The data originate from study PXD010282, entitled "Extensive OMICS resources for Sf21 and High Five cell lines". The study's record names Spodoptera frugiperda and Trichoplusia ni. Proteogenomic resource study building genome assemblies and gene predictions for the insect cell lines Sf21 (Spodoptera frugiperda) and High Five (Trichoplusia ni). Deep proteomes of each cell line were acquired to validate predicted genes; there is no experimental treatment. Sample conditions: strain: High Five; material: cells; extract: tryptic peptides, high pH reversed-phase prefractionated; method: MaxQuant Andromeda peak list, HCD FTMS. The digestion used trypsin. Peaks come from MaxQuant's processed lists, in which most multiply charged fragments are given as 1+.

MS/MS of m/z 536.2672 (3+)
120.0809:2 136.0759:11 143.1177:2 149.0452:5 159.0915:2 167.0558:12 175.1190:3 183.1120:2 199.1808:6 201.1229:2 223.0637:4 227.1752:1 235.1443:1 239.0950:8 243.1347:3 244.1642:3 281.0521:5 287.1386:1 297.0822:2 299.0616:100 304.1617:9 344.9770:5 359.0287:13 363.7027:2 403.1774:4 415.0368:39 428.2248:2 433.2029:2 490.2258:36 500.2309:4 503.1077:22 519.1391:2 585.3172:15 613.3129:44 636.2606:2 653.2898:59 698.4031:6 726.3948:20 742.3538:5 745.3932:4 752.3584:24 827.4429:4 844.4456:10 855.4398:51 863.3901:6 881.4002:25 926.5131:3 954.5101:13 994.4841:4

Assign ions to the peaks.
* 175.1190 = y1
* 304.1617 = y2
* 433.2029 = y3
* 490.2258 = y4
* 653.2898 = y5
* 752.3584 = y6
* 881.4002 = y7
* 994.4841 = y8
* 403.1774 = b3
* 500.2309 = b4
* 613.3129 = b5
* 726.3948 = b6
* 363.7027 = b6++
* 855.4398 = b7
* 428.2248 = b7++
* 954.5101 = b8
* 287.1386 = y2-NH3
* 636.2606 = y5-NH3
* 863.3901 = y7-H2O
* 585.3172 = a5
* 698.4031 = a6
* 827.4429 = a7
* 926.5131 = a8
* 199.1808 = internal LI-CO
* 227.1752 = internal LI
* 243.1347 = internal IE
* 136.0759 = Imm-Y

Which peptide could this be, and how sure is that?
MRDPLIEVYGEER
Reliability: 99%